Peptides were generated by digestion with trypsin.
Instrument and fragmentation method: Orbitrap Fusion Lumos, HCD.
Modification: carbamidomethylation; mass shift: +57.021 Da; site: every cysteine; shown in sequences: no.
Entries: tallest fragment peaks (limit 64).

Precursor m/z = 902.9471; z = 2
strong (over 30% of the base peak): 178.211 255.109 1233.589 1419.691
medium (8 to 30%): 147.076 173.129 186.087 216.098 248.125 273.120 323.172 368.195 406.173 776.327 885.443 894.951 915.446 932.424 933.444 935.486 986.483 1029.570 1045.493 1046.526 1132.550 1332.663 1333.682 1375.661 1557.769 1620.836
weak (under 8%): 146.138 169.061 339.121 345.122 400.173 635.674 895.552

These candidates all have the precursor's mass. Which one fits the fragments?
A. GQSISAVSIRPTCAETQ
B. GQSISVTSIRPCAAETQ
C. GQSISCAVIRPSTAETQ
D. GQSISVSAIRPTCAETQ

GQSISVTSIRPCAAETQ, listed as B.

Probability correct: 0.99
Assignments:
1233.59 → y(11)
1419.69 → y(13)
255.11 → b(3)-H2O
1132.55 → y(10)
932.42 → y(8)
1332.66 → y(12)
273.12 → b(3)
147.08 → y(1)
248.13 → y(2)
186.09 → b(2)
1029.57 → b(10)
368.20 → b(4)-H2O
1557.77 → b(15)
776.33 → y(7)
216.10 → int(QS)
169.06 → b(2)-NH3